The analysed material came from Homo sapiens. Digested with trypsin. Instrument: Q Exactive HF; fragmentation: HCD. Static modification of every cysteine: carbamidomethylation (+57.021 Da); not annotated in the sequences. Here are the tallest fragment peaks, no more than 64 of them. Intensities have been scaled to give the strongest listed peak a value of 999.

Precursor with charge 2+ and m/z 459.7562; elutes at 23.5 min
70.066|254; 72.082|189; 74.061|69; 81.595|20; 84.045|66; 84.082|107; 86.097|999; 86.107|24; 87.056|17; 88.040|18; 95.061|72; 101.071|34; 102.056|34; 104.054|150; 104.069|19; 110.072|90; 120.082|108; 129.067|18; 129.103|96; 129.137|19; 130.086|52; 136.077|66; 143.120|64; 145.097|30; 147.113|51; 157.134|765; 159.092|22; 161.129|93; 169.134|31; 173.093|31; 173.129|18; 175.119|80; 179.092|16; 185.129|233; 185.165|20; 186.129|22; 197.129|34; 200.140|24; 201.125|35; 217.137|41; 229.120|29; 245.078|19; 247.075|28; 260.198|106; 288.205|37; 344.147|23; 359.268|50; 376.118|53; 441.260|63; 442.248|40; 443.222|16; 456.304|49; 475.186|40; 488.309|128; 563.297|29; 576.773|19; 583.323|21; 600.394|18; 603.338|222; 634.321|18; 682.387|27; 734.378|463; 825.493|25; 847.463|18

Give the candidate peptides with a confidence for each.
- ALMDEIVK, 98%

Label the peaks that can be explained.
72.082 → V immonium
84.045 → E-H2O immonium
84.082 → K-NH3 immonium
86.097 → L/I immonium
88.040 → D immonium
102.056 → E immonium
104.054 → M immonium
129.103 → y1-H2O
130.086 → y1-NH3
147.113 → y1
157.134 → a2
185.129 → b2
245.078 → int DE
247.075 → int MD
359.268 → y3
376.118 → int MDE
488.309 → y4
603.338 → y5
734.378 → y6
847.463 → y7

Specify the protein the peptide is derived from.
Phosphoglycerate kinase 2 (PGK2, P07205), residues 354 to 361.

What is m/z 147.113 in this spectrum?
The ion at m/z 147.113 is y1, corresponding to the last residue (K), charge 1+.

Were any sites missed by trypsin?
No.

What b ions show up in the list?
b2.